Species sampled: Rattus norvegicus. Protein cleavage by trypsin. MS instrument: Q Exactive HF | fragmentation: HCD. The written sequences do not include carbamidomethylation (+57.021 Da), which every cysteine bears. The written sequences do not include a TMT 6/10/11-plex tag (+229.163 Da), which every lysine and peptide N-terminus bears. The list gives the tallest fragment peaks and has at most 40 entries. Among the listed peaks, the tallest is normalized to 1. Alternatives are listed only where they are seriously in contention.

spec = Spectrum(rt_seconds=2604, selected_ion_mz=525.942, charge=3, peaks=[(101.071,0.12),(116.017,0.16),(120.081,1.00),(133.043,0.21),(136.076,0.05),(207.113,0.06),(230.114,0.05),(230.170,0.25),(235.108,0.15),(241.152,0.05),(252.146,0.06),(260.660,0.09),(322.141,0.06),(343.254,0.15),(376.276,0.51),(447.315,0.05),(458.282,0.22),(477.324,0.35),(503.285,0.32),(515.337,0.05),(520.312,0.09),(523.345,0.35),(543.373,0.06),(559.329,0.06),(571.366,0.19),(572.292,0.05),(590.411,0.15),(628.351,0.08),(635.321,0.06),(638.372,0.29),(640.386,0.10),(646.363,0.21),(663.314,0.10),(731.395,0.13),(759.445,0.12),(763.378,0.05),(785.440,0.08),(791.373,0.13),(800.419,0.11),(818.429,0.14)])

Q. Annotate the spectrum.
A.
m/z 376.276: y1 +K
m/z 523.345: y2 +F
m/z 638.372: y3 +D
m/z 785.440: y4 +F
m/z 343.254: b1 +I
m/z 503.285: b2 +C
m/z 663.314: b3 +C
m/z 791.373: b4 +Q
m/z 635.321: a3
m/z 763.378: a4
m/z 101.071: imm. Q
m/z 120.081: imm. F
m/z 133.043: imm. C(cam)
m/z 230.170: tag ion

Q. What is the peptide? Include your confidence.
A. ICCQFDFK (confidence 0.99)
Likely co-fragmented peptide: EISSLTQLTK (3+), giving y2 477.324, b3 559.329, y3 590.411, b4 646.363, b5 759.445